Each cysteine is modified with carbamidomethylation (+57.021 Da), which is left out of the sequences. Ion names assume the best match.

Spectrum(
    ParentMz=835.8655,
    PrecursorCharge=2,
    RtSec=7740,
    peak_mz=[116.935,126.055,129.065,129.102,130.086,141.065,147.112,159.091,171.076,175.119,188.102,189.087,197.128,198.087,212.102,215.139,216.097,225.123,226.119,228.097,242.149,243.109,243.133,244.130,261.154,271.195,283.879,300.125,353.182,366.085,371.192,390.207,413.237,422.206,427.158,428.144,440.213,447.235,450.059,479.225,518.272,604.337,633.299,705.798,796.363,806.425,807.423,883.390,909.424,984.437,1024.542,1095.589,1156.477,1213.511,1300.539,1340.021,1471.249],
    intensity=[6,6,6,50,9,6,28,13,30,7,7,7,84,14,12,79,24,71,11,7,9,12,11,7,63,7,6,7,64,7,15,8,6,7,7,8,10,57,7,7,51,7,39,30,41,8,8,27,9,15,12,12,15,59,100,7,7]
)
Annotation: 147.112 [y1+], 261.154 [y2+], 447.235 [y3+], 518.272 [y4+], 633.299 [y5+], 796.363 [y6+], 883.390 [y7+], 984.437 [y8+], 1156.477 [y10+], 1213.511 [y11+], 1300.539 [y12+], 243.133 [b2+], 371.192 [b3+], 129.102 [y1-H2O+], 130.086 [y1-NH3+], 244.130 [y2-NH3+], 705.798 [y13-H2O++], 225.123 [b2-H2O+], 353.182 [b3-H2O+], 440.213 [b4-H2O+], 215.139 [a2+], 171.076 [int(TS-H2O)], 188.102 [int(QS-CO)], 189.087 [int(TS)], 198.087 [int(QS-H2O)], 216.097 [int(QS)], 242.149 [int(LQ)], 159.091 [immonium W]
Possible peptides:
#1 ELQSGGDTSYDAWNK (near certain)
Calculated monoisotopic mass: 1669.7220 Da
Precursor mass error: -3.3 ppm
Explained intensity: 76%
Backbone bonds with an ion: 12 of 14
Residues the ladder does not order: E1-L2, G6-D7

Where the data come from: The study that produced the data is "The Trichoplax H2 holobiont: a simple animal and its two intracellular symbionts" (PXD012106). Sample from Trichoplax sp. H2. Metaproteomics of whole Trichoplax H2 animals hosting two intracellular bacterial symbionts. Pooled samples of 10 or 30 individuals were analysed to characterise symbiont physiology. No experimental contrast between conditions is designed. Recorded for this sample: material: whole animals. Protein digestion was performed with trypsin. Acquired on Q Exactive with HCD.